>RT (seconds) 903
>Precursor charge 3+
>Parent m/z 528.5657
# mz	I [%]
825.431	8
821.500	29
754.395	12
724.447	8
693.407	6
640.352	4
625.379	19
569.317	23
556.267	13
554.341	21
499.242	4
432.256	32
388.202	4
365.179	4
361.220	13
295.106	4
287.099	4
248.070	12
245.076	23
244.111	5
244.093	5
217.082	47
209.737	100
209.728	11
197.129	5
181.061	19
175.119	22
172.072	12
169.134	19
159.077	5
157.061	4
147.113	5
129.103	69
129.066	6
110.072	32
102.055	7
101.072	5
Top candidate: DENGGGGGDANAHASVR
Probability: 99%
Modifications: none; Mass error: +2.0 ppm; Backbone bonds with an ion: 10 of 16; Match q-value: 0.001; Measured neutral mass: 1582.675 Da; Residues the ladder does not order: D1-E2, N3-G5, G8-D9, S15-V16
Fragment ions: 175.12: y1+, 361.22: y3+, 432.26: y4+, 569.32: y5+, 640.35: y6+, 754.40: y7+, 825.43: y8+, 499.24: y10++, 556.27: y12++, 245.08: b2+, 217.08: a2+, 172.07: internal GGG, 244.09: internal GDA, 287.10: internal GGGD, 102.06: imm E, 110.07: imm H
Likely co-fragmented peptide: KVC[Carbamidomethyl]SC[Carbamidomethyl]KPVAPRPGK, 3+, precursor 528.62. Ions: 147.11: y1+, 388.20: b3+, 554.34: y5+, 625.38: y6+, 724.45: y7+, 821.50: y8+

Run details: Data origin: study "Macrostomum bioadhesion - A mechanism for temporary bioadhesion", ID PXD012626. Derived from Macrostomum lignano. Sample conditions: strain: DV1; material: tail tissue; extract: deglycosylated. Digested with trypsin. Peptides were fragmented with HCD and the spectra were recorded on Q Exactive.